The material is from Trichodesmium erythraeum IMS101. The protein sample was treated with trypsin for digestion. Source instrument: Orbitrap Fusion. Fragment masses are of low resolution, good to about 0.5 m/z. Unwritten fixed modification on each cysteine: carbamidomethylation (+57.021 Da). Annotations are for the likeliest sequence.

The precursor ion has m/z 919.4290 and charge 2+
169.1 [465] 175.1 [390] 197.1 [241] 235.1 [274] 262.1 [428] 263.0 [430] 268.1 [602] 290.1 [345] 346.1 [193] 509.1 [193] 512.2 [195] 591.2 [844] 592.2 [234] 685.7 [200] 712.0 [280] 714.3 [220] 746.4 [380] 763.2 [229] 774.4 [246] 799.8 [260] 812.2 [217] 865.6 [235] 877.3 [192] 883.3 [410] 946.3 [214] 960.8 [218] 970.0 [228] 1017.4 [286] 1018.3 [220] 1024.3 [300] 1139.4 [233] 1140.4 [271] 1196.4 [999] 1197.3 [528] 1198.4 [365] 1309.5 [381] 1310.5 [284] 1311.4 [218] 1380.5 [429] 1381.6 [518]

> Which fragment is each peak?
175.1 = y1 | 290.1 = y2 | 591.2 = y5 | 763.2 = y7 | 877.3 = y8 | 1024.3 = y9 | 1139.4 = y10 | 1196.4 = y11 | 1309.5 = y12 | 1380.5 = y13 | 262.1 = b2 | 512.2 = b5-NH3 | 592.2 = y5 M+1 | 1197.3 = y11 M+1 | 1310.5 = y12 M+1

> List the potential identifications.
FNPVALGDFNGDGLMDR (prob. 99%)

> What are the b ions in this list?
b2.

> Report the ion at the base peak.
You are looking at y11 at m/z 1196.4, which corresponds to the last 11 residues (GDFNGDGLMDR), charge 1+.

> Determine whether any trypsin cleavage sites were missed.
It has none.

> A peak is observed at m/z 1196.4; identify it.
That's y11 at m/z 1196.4, in other words the last 11 residues (GDFNGDGLMDR), charge 1+.